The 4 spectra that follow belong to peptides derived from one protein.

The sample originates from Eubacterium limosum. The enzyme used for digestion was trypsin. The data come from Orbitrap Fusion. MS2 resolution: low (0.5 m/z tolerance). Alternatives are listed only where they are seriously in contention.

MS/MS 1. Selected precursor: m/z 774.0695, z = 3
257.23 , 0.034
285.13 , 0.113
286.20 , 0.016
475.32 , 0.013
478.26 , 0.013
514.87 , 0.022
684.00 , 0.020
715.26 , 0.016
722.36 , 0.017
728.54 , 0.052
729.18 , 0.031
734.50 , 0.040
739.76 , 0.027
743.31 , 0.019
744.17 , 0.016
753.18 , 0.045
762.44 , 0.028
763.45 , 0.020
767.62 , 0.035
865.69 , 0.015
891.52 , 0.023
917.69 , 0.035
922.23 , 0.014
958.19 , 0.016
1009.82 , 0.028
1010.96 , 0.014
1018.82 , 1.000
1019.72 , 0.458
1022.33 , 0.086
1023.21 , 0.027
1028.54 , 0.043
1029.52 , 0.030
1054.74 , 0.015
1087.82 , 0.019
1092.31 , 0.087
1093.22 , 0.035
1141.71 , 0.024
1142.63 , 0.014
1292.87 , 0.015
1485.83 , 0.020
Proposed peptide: HFPVQLLGGMVLHEGNIAEMK
Confidence: near certain, 99%
Peak identities:
257.23 , 0.034 [a2]
285.13 , 0.113 [b2]
286.20 , 0.016 [none]
475.32 , 0.013 [none]
478.26 , 0.013 [y4]
514.87 , 0.022 [y9^2]
684.00 , 0.020 [none]
715.26 , 0.016 [none]
722.36 , 0.017 [none]
728.54 , 0.052 [y20^3]
729.18 , 0.031 [none]
734.50 , 0.040 [y14-18^2]
739.76 , 0.027 [none]
743.31 , 0.019 [none]
744.17 , 0.016 [none]
753.18 , 0.045 [none]
762.44 , 0.028 [y7]
763.45 , 0.020 [none]
767.62 , 0.035 [none]
865.69 , 0.015 [none]
891.52 , 0.023 [y8]
917.69 , 0.035 [none]
922.23 , 0.014 [none]
958.19 , 0.016 [none]
1009.82 , 0.028 [y19-18^2]
1010.96 , 0.014 [none]
1018.82 , 1.000 [y19^2]
1019.72 , 0.458 [none]
1022.33 , 0.086 [b19^2]
1023.21 , 0.027 [none]
1028.54 , 0.043 [y9]
1029.52 , 0.030 [y9 isotope]
1054.74 , 0.015 [none]
1087.82 , 0.019 [none]
1092.31 , 0.087 [y20^2]
1093.22 , 0.035 [none]
1141.71 , 0.024 [y10]
1142.63 , 0.014 [y10 isotope]
1292.87 , 0.015 [b12]
1485.83 , 0.020 [y14]

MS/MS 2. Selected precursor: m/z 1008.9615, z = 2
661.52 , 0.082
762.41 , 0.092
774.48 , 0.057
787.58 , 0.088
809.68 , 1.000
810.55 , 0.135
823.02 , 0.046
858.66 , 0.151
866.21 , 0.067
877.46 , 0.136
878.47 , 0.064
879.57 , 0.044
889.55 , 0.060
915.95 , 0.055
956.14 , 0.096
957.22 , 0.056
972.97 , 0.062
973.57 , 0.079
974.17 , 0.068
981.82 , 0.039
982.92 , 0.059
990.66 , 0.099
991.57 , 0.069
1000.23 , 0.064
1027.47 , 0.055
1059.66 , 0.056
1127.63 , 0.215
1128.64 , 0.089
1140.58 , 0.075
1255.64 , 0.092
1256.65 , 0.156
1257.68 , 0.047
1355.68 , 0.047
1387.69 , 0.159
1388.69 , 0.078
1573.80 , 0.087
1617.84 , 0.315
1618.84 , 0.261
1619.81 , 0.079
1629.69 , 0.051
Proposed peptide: SVDAAWMEHIDNMEQLK
Confidence: near certain, 99%
Peak identities:
661.52 , 0.082 [none]
762.41 , 0.092 [y6]
774.48 , 0.057 [none]
787.58 , 0.088 [y12^2]
809.68 , 1.000 [none]
810.55 , 0.135 [none]
823.02 , 0.046 [y13^2]
858.66 , 0.151 [y14^2]
866.21 , 0.067 [none]
877.46 , 0.136 [y7]
878.47 , 0.064 [y7 isotope]
879.57 , 0.044 [none]
889.55 , 0.060 [none]
915.95 , 0.055 [y15^2]
956.14 , 0.096 [none]
957.22 , 0.056 [none]
972.97 , 0.062 [none]
973.57 , 0.079 [y8-17]
974.17 , 0.068 [none]
981.82 , 0.039 [none]
982.92 , 0.059 [none]
990.66 , 0.099 [y8]
991.57 , 0.069 [y8 isotope]
1000.23 , 0.064 [parent-18^2]
1027.47 , 0.055 [b9]
1059.66 , 0.056 [none]
1127.63 , 0.215 [y9]
1128.64 , 0.089 [y9 isotope]
1140.58 , 0.075 [b10]
1255.64 , 0.092 [b11]
1256.65 , 0.156 [y10]
1257.68 , 0.047 [y10 isotope]
1355.68 , 0.047 [none]
1387.69 , 0.159 [y11]
1388.69 , 0.078 [y11 isotope]
1573.80 , 0.087 [y12]
1617.84 , 0.315 [none]
1618.84 , 0.261 [none]
1619.81 , 0.079 [none]
1629.69 , 0.051 [b14]

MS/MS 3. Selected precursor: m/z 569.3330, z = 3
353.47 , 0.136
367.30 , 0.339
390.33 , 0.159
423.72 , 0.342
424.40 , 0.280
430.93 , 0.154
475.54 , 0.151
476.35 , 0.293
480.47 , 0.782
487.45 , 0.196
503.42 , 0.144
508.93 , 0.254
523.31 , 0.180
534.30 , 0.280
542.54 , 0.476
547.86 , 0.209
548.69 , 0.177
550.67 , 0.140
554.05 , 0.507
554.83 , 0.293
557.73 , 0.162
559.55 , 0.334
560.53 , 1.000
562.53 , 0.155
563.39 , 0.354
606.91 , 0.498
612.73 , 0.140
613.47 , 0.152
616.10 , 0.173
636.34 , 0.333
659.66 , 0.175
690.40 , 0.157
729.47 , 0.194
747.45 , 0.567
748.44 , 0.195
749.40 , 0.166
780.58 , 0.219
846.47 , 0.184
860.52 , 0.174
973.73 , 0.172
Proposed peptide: HVTGQPILIGTISIEK
Confidence: near certain, 99%
Peak identities:
353.47 , 0.136 [none]
367.30 , 0.339 [b7^2]
390.33 , 0.159 [none]
423.72 , 0.342 [b8^2]
424.40 , 0.280 [none]
430.93 , 0.154 [y8^2]
475.54 , 0.151 [none]
476.35 , 0.293 [y4]
480.47 , 0.782 [b9^2]
487.45 , 0.196 [y9^2]
503.42 , 0.144 [none]
508.93 , 0.254 [b10^2]
523.31 , 0.180 [b5]
534.30 , 0.280 [none]
542.54 , 0.476 [none]
547.86 , 0.209 [none]
548.69 , 0.177 [none]
550.67 , 0.140 [none]
554.05 , 0.507 [none]
554.83 , 0.293 [none]
557.73 , 0.162 [none]
559.55 , 0.334 [b11^2]
560.53 , 1.000 [none]
562.53 , 0.155 [none]
563.39 , 0.354 [parent-18^3]
606.91 , 0.498 [b12-18^2]
612.73 , 0.140 [none]
613.47 , 0.152 [none]
616.10 , 0.173 [b12^2]
636.34 , 0.333 [none]
659.66 , 0.175 [b13^2]
690.40 , 0.157 [y6]
729.47 , 0.194 [y7-18]
747.45 , 0.567 [y7]
748.44 , 0.195 [y7 isotope]
749.40 , 0.166 [none]
780.58 , 0.219 [b15^2]
846.47 , 0.184 [b8]
860.52 , 0.174 [y8]
973.73 , 0.172 [y9]

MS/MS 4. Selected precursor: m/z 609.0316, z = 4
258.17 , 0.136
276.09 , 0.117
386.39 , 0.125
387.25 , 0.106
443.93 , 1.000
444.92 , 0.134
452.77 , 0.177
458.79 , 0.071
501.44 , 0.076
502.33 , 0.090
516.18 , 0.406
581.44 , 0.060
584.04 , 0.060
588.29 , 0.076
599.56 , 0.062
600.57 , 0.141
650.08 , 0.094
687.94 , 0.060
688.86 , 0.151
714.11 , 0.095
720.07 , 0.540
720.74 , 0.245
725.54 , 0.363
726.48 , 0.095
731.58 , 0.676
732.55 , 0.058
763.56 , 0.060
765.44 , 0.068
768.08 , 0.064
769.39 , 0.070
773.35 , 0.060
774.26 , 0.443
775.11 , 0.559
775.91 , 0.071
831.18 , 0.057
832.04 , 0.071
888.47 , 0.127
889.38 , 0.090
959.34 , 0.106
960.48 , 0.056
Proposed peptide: LKEDTWDGDEKDDDRPIEEK
Confidence: near certain, 99%
Peak identities:
258.17 , 0.136 [y2-18]
276.09 , 0.117 [y2]
386.39 , 0.125 [y6^2]
387.25 , 0.106 [none]
443.93 , 1.000 [y7^2]
444.92 , 0.134 [none]
452.77 , 0.177 [none]
458.79 , 0.071 [y11^3]
501.44 , 0.076 [none]
502.33 , 0.090 [none]
516.18 , 0.406 [y13^3]
581.44 , 0.060 [none]
584.04 , 0.060 [none]
588.29 , 0.076 [none]
599.56 , 0.062 [none]
600.57 , 0.141 [none]
650.08 , 0.094 [none]
687.94 , 0.060 [none]
688.86 , 0.151 [none]
714.11 , 0.095 [none]
720.07 , 0.540 [b18^3]
720.74 , 0.245 [none]
725.54 , 0.363 [none]
726.48 , 0.095 [none]
731.58 , 0.676 [y18^3]
732.55 , 0.058 [none]
763.56 , 0.060 [none]
765.44 , 0.068 [none]
768.08 , 0.064 [none]
769.39 , 0.070 [none]
773.35 , 0.060 [none]
774.26 , 0.443 [b13^2 or y19^3]
775.11 , 0.559 [none]
775.91 , 0.071 [none]
831.18 , 0.057 [y14^2]
832.04 , 0.071 [b14^2]
888.47 , 0.127 [b7]
889.38 , 0.090 [b7 isotope]
959.34 , 0.106 [none]
960.48 , 0.056 [none]

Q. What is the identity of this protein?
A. Protein translocase subunit SecA (secA, A0ABT5UN56).

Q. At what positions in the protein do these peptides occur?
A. HFPVQLLGGMVLHEGNIAEMK (80-100), LKEDTWDGDEKDDDRPIEEK (243-262), HVTGQPILIGTISIEK (441-456), SVDAAWMEHIDNMEQLK (734-750).

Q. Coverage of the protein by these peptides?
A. Of 851 residues, they cover 74 (9%).